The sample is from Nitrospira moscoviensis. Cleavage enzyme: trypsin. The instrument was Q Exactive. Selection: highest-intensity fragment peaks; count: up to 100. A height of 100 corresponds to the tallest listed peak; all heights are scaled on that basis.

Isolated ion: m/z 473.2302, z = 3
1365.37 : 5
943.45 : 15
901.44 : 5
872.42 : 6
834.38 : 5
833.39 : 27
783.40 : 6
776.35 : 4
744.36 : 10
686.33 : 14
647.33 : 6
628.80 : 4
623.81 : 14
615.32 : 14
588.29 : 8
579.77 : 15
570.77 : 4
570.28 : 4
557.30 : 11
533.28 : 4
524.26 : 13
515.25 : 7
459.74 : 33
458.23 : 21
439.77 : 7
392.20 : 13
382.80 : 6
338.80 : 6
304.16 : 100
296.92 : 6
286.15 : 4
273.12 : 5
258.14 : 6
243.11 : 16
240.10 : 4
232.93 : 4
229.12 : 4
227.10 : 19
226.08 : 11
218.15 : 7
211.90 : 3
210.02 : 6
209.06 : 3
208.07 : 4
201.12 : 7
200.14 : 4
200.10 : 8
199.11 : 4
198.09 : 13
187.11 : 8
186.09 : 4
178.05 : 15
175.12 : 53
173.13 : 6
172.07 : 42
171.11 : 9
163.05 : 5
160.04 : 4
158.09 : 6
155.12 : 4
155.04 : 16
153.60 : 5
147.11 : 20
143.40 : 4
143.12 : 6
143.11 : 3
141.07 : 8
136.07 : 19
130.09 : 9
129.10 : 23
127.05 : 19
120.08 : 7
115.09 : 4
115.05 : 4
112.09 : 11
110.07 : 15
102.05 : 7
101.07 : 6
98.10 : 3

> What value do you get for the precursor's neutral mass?
By the relation M = (m/z − 1.00728) × 3, M is 1416.669 Da.

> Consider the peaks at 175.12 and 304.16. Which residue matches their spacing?
The peaks are 129.04 apart, matching glutamate (E) with residue mass 129.04.

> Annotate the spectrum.
imm(Q) at 101.07 | imm(E) at 102.05 | imm(R-17) at 112.09 | imm(F) at 120.08 | b2-17 at 155.04 | y1-17 at 158.09 | b2 at 172.07 | y1 at 175.12 | internal NA at 186.09 | internal EP-28 at 199.11 | internal AQ at 200.10 | b3-17 at 226.08 | internal EP at 227.10 | b3 at 243.11 | y2-18 at 286.15 | y2 at 304.16 | y7(2+) at 459.74 | y8-18(2+) at 515.25 | y8(2+) at 524.26 | y9-17(2+) at 579.77 | y9(2+) at 588.29 | internal PFRVD at 615.32 | y10(2+) at 623.81 | internal PFRVDE at 744.36 | y7-17 at 901.44

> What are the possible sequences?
{"GNAQEPFRVDER": "99%"}